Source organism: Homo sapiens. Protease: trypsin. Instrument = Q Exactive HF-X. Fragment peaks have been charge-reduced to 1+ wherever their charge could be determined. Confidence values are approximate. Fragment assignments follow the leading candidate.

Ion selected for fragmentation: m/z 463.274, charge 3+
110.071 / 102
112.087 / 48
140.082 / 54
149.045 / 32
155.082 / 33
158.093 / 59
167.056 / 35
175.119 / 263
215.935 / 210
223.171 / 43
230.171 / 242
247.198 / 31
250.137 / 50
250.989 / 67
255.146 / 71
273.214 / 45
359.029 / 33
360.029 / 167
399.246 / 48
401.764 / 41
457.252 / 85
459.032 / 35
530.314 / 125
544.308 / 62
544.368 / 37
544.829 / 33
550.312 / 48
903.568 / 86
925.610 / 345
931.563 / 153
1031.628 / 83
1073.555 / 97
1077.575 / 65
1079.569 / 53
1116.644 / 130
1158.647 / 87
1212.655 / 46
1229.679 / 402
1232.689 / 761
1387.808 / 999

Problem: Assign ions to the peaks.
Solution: R-NH3 immonium at 112.09, y1-NH3 at 158.09, y1 at 175.12, tag ion at 230.17, y2-NH3 at 255.15, a1 at 273.21, b4(2+) at 401.76, y4 at 457.25, b6(2+) at 530.31, y8(2+) at 544.31, b7-NH3(2+) at 550.31, a5 at 903.57, b5 at 931.56, b7 at 1116.64, precursor at 1387.81

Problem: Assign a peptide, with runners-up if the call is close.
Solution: [TMT6plex]-AGSK[TMT6plex]EQGPR - 90% / [TMT6plex]-EK[TMT6plex]NTQGPR - 5%
Different peptides fit this precursor.

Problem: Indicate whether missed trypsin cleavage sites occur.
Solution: Missed sites: 1, after K4.

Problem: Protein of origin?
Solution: Guanine nucleotide-exchange factor SEC12 (PREB, Q9HCU5), residues 108 to 116.